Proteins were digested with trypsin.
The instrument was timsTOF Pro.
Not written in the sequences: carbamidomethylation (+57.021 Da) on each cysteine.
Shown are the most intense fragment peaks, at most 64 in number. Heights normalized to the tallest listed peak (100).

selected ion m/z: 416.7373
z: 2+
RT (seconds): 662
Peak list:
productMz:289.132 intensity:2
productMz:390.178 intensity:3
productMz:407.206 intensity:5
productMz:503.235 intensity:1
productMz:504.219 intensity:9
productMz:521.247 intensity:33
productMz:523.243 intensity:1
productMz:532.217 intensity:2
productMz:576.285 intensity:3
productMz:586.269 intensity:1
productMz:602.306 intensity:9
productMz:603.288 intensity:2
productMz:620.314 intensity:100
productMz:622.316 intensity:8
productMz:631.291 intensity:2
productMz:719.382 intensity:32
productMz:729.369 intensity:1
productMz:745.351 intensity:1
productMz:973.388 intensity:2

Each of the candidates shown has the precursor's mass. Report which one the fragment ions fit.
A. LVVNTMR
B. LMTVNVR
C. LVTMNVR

A
Compare the matched b and y ions: 4 for A, 1 for B and 2 for C.

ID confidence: 99%
Peak annotations: y2-NH3 = 289.132 | y3-NH3 = 390.178 | y3 = 407.206 | y4-H2O = 503.235 | y4-NH3 = 504.219 | y4 = 521.247 | y5-H2O = 602.306 | y5-NH3 = 603.288 | y5 = 620.314 | y6 = 719.382